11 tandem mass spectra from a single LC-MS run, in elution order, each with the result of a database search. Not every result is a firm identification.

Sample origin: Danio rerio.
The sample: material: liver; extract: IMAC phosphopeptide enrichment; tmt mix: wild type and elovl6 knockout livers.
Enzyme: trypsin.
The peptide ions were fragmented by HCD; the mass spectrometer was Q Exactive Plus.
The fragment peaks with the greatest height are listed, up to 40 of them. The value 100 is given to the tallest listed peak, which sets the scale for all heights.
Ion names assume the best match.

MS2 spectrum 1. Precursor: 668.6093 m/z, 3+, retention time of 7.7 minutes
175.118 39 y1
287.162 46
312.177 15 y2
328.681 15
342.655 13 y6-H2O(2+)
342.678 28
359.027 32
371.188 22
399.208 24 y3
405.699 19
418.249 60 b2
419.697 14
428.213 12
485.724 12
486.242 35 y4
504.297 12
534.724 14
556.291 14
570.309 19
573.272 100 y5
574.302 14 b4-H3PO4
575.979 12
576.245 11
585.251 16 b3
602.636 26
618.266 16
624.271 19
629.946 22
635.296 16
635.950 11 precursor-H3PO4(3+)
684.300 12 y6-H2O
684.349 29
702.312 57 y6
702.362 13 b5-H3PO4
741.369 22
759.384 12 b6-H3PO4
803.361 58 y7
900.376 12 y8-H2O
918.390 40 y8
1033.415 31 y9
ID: [TMT6plex]-STS[Phospho]SQGNDDTESSSHR (50%) or [TMT6plex]-STSS[Phospho]QGNDDTESSSHR (40%) or [TMT6plex]-S[Phospho]TSSQGNDDTESSSHR (5%)
These differ only in where the modification sits.

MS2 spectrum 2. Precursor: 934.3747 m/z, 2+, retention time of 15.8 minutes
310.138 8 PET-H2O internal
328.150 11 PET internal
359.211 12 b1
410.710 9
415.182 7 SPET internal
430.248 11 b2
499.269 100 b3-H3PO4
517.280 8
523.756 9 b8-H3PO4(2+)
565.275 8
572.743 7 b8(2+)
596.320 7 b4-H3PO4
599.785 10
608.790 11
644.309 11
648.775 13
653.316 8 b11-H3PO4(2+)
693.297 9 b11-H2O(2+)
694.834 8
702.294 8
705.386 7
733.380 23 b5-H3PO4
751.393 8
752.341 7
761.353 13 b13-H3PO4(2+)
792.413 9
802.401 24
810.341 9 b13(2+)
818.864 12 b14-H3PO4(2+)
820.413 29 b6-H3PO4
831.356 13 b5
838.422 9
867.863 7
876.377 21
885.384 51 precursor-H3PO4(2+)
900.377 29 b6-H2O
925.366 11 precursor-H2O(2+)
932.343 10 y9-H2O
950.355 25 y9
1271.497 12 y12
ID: [TMT6plex]-EAS[Phospho]PHSPETSATDDD (98%)

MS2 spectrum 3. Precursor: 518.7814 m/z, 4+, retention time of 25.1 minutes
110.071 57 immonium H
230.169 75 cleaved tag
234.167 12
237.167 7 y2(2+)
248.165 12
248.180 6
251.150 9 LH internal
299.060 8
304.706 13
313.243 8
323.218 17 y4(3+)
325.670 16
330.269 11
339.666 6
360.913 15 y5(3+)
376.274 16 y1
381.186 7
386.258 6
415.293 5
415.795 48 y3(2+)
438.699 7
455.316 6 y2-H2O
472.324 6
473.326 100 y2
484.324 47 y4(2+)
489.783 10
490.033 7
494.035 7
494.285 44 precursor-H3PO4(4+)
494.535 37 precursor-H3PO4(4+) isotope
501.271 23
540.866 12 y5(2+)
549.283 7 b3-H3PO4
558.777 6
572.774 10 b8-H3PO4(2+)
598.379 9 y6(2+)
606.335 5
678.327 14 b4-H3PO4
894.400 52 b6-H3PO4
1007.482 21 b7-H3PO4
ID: [TMT6plex]-S[Phospho]YSETDLHK[TMT6plex]PK[TMT6plex] (65%) or [TMT6plex]-SYS[Phospho]ETDLHK[TMT6plex]PK[TMT6plex] (30%)
These differ only in where the modification sits.

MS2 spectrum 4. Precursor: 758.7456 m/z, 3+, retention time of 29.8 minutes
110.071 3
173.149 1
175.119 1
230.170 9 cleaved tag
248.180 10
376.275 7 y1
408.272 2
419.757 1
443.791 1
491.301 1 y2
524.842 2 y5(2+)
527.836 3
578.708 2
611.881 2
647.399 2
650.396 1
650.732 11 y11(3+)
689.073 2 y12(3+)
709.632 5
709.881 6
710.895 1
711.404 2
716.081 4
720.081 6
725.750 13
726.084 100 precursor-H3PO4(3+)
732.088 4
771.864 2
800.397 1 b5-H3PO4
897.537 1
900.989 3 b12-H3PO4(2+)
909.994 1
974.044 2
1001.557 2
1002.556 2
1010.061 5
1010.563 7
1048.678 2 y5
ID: [Acetyl]-S[Phospho]DSEK[TMT6plex]QTVSLK[TMT6plex]DK[TMT6plex] (45%) or [Acetyl]-SDS[Phospho]EK[TMT6plex]QTVSLK[TMT6plex]DK[TMT6plex] (40%) or [Acetyl]-SDSEK[TMT6plex]QT[Phospho]VSLK[TMT6plex]DK[TMT6plex] (5%)
These differ only in where the modification sits.

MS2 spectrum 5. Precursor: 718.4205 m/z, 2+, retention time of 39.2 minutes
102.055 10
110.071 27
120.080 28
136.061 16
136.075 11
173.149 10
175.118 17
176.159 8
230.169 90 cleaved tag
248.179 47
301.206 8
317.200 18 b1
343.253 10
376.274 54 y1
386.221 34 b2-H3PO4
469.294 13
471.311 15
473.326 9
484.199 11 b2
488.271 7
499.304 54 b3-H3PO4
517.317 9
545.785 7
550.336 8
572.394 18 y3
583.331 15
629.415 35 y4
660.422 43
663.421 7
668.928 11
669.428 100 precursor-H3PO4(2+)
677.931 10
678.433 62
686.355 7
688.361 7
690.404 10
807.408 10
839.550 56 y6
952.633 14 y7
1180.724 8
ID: [TMT6plex]-SS[Phospho]LPIGPVK[TMT6plex] (98%)

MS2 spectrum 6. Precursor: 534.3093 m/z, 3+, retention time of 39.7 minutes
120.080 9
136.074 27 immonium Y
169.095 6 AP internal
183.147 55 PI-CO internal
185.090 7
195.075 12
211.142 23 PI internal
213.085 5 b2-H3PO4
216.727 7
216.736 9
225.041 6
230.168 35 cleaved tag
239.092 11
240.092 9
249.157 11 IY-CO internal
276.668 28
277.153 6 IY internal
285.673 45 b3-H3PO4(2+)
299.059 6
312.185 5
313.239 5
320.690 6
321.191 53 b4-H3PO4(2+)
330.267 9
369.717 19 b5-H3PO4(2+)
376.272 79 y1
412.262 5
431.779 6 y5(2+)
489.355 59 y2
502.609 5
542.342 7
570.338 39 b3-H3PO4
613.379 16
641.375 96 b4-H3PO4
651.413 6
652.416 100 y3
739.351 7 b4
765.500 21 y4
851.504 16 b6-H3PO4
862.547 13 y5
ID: [Acetyl]-S[Phospho]TK[TMT6plex]APIYLK[TMT6plex] (65%) or [Acetyl]-ST[Phospho]K[TMT6plex]APIYLK[TMT6plex] (35%)
These differ only in where the modification sits.

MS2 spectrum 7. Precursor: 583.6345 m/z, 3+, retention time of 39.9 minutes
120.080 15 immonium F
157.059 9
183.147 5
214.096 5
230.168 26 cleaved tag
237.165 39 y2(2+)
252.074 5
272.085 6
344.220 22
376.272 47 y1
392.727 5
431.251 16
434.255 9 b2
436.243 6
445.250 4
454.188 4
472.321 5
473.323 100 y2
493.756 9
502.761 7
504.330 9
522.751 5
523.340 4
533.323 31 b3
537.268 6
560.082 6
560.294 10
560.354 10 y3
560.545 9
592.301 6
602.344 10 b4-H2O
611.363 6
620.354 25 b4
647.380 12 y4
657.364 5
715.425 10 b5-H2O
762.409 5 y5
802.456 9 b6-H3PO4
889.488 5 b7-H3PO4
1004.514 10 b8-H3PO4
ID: [TMT6plex]-FGVSLS[Phospho]SDSSPK[TMT6plex] (70%) or [TMT6plex]-FGVSLSS[Phospho]DSSPK[TMT6plex] (25%)
These differ only in where the modification sits.

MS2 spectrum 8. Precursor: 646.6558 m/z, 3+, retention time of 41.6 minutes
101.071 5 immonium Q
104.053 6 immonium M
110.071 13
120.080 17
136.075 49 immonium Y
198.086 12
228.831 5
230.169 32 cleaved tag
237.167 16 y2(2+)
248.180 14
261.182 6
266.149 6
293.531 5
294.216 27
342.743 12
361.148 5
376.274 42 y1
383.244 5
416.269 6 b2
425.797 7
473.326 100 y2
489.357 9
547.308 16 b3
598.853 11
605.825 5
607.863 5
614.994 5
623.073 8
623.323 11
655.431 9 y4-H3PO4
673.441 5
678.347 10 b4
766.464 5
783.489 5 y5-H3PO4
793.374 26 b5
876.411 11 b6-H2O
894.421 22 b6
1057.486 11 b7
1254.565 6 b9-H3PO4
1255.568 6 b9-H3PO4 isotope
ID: [TMT6plex]-SVMMDTYQS[Phospho]LPK[TMT6plex] (98%)

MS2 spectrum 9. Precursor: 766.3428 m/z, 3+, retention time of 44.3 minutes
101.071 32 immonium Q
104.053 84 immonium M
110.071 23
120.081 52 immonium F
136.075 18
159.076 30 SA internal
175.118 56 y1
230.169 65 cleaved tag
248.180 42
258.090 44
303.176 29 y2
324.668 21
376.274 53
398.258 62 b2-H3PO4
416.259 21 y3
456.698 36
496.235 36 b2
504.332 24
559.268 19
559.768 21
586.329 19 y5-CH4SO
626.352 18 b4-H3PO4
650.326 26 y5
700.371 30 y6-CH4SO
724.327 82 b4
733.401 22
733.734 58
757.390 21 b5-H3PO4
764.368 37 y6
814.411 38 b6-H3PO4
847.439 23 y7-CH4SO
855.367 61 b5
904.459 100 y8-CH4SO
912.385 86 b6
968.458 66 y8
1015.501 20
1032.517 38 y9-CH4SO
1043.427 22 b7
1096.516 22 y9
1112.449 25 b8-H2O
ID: [TMT6plex]-VS[Phospho]PMMGMSAQGFNSM[Oxidation]IQR (99%)

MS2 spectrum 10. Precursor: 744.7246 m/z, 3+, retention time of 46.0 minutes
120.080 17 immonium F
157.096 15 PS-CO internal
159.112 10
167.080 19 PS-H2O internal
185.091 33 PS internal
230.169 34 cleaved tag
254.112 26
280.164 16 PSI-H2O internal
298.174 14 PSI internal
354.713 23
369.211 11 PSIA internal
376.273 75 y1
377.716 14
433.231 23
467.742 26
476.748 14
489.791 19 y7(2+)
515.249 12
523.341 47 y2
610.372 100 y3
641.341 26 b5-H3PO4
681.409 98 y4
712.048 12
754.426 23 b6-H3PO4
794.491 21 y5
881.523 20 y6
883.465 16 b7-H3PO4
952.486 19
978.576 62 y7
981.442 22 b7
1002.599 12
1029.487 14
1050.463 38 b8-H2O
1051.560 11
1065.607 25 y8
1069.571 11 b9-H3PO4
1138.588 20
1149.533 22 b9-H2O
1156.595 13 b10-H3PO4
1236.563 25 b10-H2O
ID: [TMT6plex]-TGPSS[Phospho]LESVSPSIASFK[TMT6plex] (45%) or [TMT6plex]-TGPS[Phospho]SLESVSPSIASFK[TMT6plex] (40%) or [TMT6plex]-T[Phospho]GPSSLESVSPSIASFK[TMT6plex] (15%)
These differ only in where the modification sits.

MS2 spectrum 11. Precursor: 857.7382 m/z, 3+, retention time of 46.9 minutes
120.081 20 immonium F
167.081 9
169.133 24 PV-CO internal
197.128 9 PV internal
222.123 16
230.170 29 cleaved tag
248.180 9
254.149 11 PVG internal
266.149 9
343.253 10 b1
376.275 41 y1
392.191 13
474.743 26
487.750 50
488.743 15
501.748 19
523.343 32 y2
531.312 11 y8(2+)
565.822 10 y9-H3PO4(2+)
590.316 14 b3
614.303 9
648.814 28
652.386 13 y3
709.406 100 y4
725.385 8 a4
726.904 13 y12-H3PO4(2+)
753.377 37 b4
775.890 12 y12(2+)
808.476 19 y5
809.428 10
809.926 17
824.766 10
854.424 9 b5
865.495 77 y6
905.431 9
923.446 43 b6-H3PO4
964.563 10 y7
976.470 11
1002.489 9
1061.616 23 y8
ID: [TMT6plex]-LC[Carbamidomethyl]SYTS[Phospho]PPQS[Phospho]PVGVGEFK[TMT6plex] (99%)